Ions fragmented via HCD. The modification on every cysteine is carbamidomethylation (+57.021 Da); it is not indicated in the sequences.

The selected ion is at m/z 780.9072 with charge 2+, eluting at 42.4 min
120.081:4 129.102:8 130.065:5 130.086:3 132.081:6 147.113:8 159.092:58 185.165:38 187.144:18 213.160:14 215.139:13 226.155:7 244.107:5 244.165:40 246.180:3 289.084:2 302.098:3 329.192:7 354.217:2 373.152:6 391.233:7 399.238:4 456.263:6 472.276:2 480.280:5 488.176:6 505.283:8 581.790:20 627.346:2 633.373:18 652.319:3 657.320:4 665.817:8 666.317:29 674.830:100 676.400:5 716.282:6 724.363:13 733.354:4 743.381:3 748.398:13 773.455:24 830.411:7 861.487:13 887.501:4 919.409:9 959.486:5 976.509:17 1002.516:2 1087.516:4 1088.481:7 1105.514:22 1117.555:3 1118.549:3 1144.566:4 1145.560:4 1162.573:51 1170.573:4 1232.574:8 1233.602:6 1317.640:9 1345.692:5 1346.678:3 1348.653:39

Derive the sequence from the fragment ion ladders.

Precursor at m/z 780.9072 and 2+, hence neutral mass 1559.800 Da.

Here is the y series, read from the C-terminus and starting from water plus a proton (19.018):
y1 147.113: +128.095 = K
y2 244.165: +97.052 = P
y3 391.233: +147.068 = F
y5 633.373: +242.140 = possibly E + L/I, or K + N
y6 748.398: +115.025 = D
y7 861.487: +113.089 = L/I
y8 976.509: +115.022 = D
y? 1162.573: +186.064 = possibly W, or A + D, or E + G
y? 1348.653: +186.080 = W
Delta (MH+ - last y): 212.15 = possibly L/I + V

From a start of one proton (1.007), the b ions read from the N-terminal end:
b2 213.160: +212.153 = possibly L/I + V
b3 399.238: +186.078 = W
b4 456.263: +57.025 = G
b? 1170.573: +714.310 = a gap of unknown composition
b? 1317.640: +147.067 = F
Mass difference, last b ion to MH+ minus H2O: 225.16 = possibly K + P

b 456.263 plus y 976.509 differs from the neutral mass plus two protons by 129.04 = E

So far the sequence reads [gap 212.153]WGEDLD[gap 242.140]FPK, with masses in place of the unread parts. L = Leu or Ile.

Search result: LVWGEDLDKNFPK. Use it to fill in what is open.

212.153 = LV (calculated 212.152)
242.140 = KN (calculated 242.138)
The peptide's calculated mass is 1559.798 Da.

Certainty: high
Peak identities:
147.113	y(1)
244.165	y(2)
391.233	y(3)
633.373	y(5)
748.398	y(6)
861.487	y(7)
976.509	y(8)
1162.573	y(10)
581.790	y(10)^2+
1348.653	y(11)
674.830	y(11)^2+
724.363	y(12)^2+
213.160	b(2)
399.238	b(3)
456.263	b(4)
1170.573	b(10)
1317.640	b(11)
129.102	y(1)-18
130.086	y(1)-17
226.155	y(2)-18
959.486	y(8)-17
1144.566	y(10)-18
666.317	y(11)-17^2+
185.165	a(2)
244.107	internal WG
302.098	internal GED
373.152	internal WGE
488.176	internal WGED
120.081	Imm-F
159.092	Imm-W
1145.560	y(10)-18 13C